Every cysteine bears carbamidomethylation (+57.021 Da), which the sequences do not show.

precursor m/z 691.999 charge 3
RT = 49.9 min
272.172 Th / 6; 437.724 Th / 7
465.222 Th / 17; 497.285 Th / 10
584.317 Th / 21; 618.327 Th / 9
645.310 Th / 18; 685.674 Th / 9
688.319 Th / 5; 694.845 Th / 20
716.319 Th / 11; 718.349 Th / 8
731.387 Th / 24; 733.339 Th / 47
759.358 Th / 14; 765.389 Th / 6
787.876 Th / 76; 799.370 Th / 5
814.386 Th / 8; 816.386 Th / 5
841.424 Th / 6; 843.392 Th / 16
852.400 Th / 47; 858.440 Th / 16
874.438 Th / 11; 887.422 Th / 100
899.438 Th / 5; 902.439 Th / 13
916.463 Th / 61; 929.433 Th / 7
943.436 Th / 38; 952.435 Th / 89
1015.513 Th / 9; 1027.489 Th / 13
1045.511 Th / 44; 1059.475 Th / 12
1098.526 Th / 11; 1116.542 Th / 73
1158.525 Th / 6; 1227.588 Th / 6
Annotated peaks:
y2 272.172
b5 465.222
y5 497.285
y6 584.317
b8-NH3 716.319
y7 731.387
b8 733.339
y8-H2O 841.424
y9-NH3 899.438
y9 916.463
y10-H2O 1027.489
y10 1045.511
y11-H2O 1098.526
y11 1116.542
b12 1158.525
y12-NH3 1227.588
Suggested sequence: GAHAQPGNPQAEGQFSGPAPR (90%)
Modifications: none | Molecular formula: C88H132N30O29 | Monoisotopic mass: 2072.9776 Da | Protein match: Uncharacterized protein (TGRH88_006000, A0A7J6KGF1) | Position in protein: 490-510 | Species: Toxoplasma gondii

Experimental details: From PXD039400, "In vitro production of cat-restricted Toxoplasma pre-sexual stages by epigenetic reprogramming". Species in the dataset: Homo sapiens and Toxoplasma gondii RH. The sample: strain: RH AP2XII-1 mAID / AP2XI-2 mAID; material: infected human foreskin fibroblast cells; genotype: AP2XII-1 and AP2XI-2 conditional double knockdown (auxin-inducible degron); treatment: indole-3-acetic acid (AP2 depletion); time: 48 h; medium: DMEM with 10% fetal bovine serum. Proteins were proteolysed with trypsin. Data were collected on Q Exactive HF.